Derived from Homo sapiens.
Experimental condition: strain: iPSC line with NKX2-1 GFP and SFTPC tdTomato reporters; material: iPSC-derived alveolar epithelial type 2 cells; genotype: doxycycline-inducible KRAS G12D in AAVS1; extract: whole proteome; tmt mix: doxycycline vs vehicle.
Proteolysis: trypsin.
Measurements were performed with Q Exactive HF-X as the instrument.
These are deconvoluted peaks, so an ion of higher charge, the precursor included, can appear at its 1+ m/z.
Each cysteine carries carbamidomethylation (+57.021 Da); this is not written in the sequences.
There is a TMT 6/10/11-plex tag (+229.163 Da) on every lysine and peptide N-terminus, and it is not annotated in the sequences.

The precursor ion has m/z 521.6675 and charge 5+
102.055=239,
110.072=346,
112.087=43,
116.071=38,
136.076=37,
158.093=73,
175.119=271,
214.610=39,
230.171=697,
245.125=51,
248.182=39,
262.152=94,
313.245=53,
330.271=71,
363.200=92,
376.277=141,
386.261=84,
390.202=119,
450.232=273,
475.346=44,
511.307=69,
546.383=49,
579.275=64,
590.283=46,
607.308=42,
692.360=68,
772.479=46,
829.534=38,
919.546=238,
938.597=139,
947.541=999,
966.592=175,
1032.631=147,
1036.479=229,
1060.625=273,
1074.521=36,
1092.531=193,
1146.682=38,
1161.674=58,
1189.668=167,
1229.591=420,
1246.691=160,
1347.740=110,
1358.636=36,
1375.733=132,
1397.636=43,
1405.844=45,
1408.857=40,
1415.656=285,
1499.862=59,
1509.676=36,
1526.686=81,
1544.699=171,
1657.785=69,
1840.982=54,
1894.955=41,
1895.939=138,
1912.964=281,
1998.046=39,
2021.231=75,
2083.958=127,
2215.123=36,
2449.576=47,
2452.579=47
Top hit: CEAKLEGEHERDLESTSR
Reliability: almost certain
PTMs: only the fixed ones
Molecular formula: C101[13C]8H180N30[15N]2O39S
Monoisotopic mass: 2603.3015 Da
Mass error: -0.2 ppm
Matched intensity: 77%
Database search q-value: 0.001
Source protein: Zinc finger CCCH domain-containing protein 13 (ZC3H13, Q5T200)
Protein positions: 1390-1407
Organism: Homo sapiens
Residues the ladder does not order: E2-A3, E10-D12
Marked peaks: immonium E at 102.06, immonium H at 110.07, immonium R-NH3 at 112.09, y1-NH3 at 158.09, y1 at 175.12, tag ion at 230.17, y2-NH3 at 245.13, y2 at 262.15, y3 at 363.20, b1 at 390.20, y4 at 450.23, y5 at 579.28, b3 at 590.28, y6 at 692.36, a4 at 919.55, b4 at 947.54, a5 at 1032.63, b5 at 1060.63, y9-H2O at 1074.52, y9 at 1092.53, a6 at 1161.67, b6 at 1189.67, y10 at 1229.59, b7 at 1246.69, a8 at 1347.74, y11 at 1358.64, b8 at 1375.73, y12-H2O at 1397.64, y12 at 1415.66, y13-H2O at 1526.69, y13 at 1544.70, y14 at 1657.79, b12-H2O at 1894.96, b12-NH3 at 1895.94, b12 at 1912.96, y17 at 2215.12